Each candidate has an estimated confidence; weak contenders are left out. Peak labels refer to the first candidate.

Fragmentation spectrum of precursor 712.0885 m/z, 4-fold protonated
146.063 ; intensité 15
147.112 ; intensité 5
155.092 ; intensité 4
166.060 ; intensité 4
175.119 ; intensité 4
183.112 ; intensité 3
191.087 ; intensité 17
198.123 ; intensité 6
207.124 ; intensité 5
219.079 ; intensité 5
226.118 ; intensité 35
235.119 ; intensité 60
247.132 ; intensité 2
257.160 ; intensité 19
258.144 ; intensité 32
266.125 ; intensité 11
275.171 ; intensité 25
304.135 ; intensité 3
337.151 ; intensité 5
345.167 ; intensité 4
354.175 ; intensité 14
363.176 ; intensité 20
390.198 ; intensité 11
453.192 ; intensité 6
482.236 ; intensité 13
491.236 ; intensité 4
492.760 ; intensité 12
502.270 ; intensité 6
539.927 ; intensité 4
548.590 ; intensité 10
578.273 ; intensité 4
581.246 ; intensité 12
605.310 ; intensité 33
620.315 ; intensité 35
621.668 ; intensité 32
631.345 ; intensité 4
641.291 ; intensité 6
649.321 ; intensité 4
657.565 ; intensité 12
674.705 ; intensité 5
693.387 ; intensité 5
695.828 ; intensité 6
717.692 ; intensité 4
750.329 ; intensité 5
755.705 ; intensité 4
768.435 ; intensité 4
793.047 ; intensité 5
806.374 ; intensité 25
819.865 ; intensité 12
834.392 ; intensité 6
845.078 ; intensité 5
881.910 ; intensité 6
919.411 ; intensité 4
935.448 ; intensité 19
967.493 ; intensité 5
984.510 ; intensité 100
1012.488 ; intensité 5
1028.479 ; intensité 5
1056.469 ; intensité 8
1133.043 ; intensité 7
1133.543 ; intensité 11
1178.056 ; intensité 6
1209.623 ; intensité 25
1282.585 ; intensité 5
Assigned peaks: 147.112 y1 +K; 275.171 y2 +Q; 390.198 y3 +D; 631.345 y5 +QI; 984.510 y8 +PQQ; 492.760 y8++; 1209.623 y10 +PQ; 605.310 y10++; 1133.043 y18++; 755.705 y18+++; 657.565 y21++++ +PHQ; 219.079 b2 +MS; 453.192 b4 +PH; 581.246 b5 +Q; 806.374 b7 +PQ; 750.329 b12++; 257.160 y2-H2O; 258.144 y2-NH3; 967.493 y8-NH3; 191.087 a2; 198.123 QP-CO internal; 207.124 PH-CO internal; 226.118 QP internal; 235.119 PH internal; 266.125 HQ internal; 354.175 QPQ internal; 363.176 PHQ internal; 482.236 QPQQ internal; 491.236 HQPQ internal; 1133.543 y18++ M+1
Candidate peptides:
1) MSPHQPQQHQYHHPQPQQQIDQK, almost certain
Molecular formula: C122H181N41O37S | Matched intensity: 68% | Neutral mass: 2844.325 Da | Termini: one end was not made by the enzyme

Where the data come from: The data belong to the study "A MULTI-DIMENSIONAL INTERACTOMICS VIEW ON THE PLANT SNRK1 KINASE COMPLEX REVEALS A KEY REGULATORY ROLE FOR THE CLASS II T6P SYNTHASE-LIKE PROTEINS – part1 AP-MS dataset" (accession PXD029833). The analysed material came from Arabidopsis thaliana. Digestion was done with trypsin.